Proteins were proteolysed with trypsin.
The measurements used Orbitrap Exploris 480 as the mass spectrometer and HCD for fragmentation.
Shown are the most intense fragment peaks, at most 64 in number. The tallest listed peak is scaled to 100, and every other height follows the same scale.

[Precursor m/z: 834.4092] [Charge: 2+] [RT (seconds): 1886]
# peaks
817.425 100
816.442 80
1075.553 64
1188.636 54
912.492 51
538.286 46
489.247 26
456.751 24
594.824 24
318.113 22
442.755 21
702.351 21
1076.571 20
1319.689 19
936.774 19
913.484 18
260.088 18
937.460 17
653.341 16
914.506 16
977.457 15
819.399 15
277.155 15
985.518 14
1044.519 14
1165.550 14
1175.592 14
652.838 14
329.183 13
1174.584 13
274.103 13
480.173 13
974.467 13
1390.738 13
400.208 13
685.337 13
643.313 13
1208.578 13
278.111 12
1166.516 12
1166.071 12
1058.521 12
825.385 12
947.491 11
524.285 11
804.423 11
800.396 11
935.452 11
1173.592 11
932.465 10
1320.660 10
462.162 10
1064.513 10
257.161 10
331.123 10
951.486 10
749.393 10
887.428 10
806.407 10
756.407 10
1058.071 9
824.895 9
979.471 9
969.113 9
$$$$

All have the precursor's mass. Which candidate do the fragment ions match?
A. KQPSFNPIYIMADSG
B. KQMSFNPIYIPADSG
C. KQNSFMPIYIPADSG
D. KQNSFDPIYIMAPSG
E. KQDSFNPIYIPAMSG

Option A. Match counts for b and y ions: 12 for A, 4 for B, 4 for C, 1 for D and 1 for E.

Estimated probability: 99%
Matched peaks: 257.161 b2; 260.088 y3-H2O; 274.103 ADS internal; 318.113 MAD internal; 331.123 y4-H2O; 400.208 b7²⁺; 456.751 b8²⁺; 462.162 y5-H2O; 480.173 y5; 538.286 b9²⁺; 594.824 b10²⁺; 685.337 b6-NH3; 702.351 b6; 912.492 b8; 1058.521 b9-NH3; 1075.553 b9; 1188.636 b10; 1319.689 b11; 1390.738 b12